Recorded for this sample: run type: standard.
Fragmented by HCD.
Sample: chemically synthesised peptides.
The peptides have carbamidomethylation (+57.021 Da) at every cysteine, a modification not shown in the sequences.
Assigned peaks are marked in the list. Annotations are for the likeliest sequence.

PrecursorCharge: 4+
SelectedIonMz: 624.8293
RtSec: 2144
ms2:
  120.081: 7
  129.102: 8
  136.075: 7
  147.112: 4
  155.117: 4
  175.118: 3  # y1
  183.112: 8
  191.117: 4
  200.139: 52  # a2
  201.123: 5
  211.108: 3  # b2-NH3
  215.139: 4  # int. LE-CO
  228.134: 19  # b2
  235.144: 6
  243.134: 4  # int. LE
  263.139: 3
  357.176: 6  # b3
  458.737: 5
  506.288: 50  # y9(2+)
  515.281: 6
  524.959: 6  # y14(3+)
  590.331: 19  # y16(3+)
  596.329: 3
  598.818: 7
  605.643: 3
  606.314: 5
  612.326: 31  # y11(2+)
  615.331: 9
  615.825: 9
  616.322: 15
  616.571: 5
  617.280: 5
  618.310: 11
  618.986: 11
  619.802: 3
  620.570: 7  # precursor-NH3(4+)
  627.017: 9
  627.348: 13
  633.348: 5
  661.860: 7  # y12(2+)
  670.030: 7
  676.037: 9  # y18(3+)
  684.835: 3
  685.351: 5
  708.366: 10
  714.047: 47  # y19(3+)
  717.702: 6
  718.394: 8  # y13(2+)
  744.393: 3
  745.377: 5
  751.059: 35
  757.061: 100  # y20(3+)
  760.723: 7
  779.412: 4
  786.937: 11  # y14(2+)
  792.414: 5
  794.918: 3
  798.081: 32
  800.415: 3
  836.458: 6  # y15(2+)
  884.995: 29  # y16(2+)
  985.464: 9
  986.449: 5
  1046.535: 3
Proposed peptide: NLENEQPVHLVPDGPVGEQIRR
Estimated confidence: very high
Competing matches: none found
Molecular formula: C107H174N34O35
Matched intensity: 56%
Measured neutral mass: 2495.288 Da